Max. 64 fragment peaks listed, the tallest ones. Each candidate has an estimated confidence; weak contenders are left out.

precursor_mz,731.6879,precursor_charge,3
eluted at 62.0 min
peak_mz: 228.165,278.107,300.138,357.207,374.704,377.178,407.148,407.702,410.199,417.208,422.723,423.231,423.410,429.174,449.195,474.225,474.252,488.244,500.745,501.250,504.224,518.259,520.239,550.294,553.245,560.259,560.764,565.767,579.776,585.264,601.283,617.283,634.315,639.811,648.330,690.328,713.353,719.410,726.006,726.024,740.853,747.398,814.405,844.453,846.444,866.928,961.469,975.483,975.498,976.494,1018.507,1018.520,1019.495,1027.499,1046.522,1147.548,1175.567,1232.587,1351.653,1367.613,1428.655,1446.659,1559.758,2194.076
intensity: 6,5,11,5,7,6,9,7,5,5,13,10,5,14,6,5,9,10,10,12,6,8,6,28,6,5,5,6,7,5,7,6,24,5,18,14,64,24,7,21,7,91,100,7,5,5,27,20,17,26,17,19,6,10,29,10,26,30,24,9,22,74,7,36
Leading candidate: VKEYNIPMAEGFTYNFAAK 0.99
Modifications: none; Error: -8.8 ppm; Cleavages seen: 12 of 18; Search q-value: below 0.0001; Order taken from the database: V1-K2, Y4-N5, N15-K19
Ions assigned:
y7: 814.405
b6: 747.398
y13: 1446.659
y6: 713.353
b11: 1232.587
b9: 1046.522
y5: 550.294
y8: 961.469
b10: 1175.567
b5: 634.315
y13-H2O: 1428.655
precursor-NH3 3+: 726.024
b8: 975.498
y9: 1018.507
b12 2+: 690.328
int(PMAE): 429.174
b7 2+: 422.723
y9-H2O 2+ 13C: 501.250
y10: 1147.548
b8 2+: 488.244
y9-H2O 2+: 500.745
y7 2+: 407.702
b13 2+: 740.853
y11-NH3 2+: 601.283
y14: 1559.758
b10-NH3 2+: 579.776
b7: 844.453
b5-NH3: 617.283
y10-NH3 2+: 565.767
b2: 228.165
int(EYNI): 520.239
b3: 357.207

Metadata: Digestion: trypsin.